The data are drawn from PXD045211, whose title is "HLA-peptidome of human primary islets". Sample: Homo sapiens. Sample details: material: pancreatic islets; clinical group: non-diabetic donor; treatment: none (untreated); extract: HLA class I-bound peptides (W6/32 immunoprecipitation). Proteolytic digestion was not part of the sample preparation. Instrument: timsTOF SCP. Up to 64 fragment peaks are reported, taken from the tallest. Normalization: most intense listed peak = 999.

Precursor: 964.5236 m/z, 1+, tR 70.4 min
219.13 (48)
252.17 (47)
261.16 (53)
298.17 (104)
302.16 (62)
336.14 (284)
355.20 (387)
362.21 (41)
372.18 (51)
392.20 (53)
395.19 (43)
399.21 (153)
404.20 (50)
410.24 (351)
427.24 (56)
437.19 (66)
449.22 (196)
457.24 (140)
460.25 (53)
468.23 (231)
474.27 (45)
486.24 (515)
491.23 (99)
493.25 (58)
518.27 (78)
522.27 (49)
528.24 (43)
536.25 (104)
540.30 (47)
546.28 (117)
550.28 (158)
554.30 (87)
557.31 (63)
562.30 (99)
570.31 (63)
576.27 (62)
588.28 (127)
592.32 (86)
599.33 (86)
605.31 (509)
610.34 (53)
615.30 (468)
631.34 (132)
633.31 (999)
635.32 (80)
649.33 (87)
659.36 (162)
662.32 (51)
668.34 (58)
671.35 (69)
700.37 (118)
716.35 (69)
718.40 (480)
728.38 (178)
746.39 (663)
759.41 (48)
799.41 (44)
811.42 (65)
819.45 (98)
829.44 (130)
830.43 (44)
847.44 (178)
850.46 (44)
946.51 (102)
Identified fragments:
- 219.13: y2 +TV
- 610.34: y5 +MFL
- 355.20: b4
- 486.24: b5 +M
- 633.31: b6 +F
- 746.39: b7 +L
- 847.44: b8 +T
- 592.32: y5-H2O
- 649.33: y6-H2O
- 468.23: b5-H2O
- 615.30: b6-H2O
- 728.38: b7-H2O
- 605.31: a6
- 718.40: a7
- 819.45: a8
- 946.51: parent-H2O
- 261.16: int FL
- 302.16: int IGM
- 336.14: int GMF
- 362.21: int FLT
- 392.20: int MFL
- 399.21: int PIGM
- 449.22: int IGMF
- 493.25: int MFLT
- 546.28: int PIGMF
- 659.36: int PIGMFL
Possible sequences: {"SPIGMFLTV": 0.70, "PKEMFITV": 0.25}
More than one peptide fits the precursor and some of the fragments.
Measured neutral mass: 963.516 Da